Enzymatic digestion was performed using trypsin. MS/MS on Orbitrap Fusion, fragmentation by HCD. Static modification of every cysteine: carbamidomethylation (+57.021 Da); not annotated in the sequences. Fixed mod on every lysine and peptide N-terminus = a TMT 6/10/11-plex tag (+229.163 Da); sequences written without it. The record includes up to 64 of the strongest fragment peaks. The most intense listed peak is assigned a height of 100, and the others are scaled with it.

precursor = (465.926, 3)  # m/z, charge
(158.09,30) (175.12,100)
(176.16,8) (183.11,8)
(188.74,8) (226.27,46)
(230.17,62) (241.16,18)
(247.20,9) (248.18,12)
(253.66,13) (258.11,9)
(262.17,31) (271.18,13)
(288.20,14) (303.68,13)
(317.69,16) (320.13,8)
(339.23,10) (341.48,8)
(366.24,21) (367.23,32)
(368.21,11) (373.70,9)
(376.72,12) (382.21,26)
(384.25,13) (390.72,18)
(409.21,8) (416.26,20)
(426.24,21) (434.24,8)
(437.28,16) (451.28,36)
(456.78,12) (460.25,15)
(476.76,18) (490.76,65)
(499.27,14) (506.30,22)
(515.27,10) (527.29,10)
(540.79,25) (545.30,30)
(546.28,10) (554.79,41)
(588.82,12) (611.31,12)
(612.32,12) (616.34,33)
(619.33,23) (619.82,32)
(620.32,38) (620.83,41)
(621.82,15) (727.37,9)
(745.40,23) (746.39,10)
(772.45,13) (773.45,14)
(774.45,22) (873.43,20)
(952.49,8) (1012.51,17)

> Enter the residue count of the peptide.
It has 9 residues.

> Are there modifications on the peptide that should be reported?
No reportable modification.

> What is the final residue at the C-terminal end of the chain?
Arginine, i.e. R.

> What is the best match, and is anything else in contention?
{"HRQEAEQLR": "99%"}

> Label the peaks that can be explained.
175.12,y1
288.20,y2
416.26,y3
545.30,y4
616.34,y5
873.43,y7
515.27,y8++
367.23,b1
262.17,b2++
390.72,b4++
426.24,b5++
490.76,b6++
554.79,b7++
158.09,y1-NH3
271.18,y2-NH3
527.29,y4-H2O
727.37,y6-H2O
1012.51,y8-NH3
506.30,b2-NH3
253.66,b2-NH3++
317.69,b3-NH3++
382.21,b4-NH3++
546.28,b7-NH3++
339.23,a1
460.25,parent-NH3+++
258.11,int. QE
230.17,intact tag

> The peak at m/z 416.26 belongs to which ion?
The signal at m/z 416.26 corresponds to y3, namely the last 3 residues (QLR), charge 1+.

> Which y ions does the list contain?
y1, y2, y3, y4, y5, y7 and y8.

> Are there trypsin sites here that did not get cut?
It contains 1, located after R2.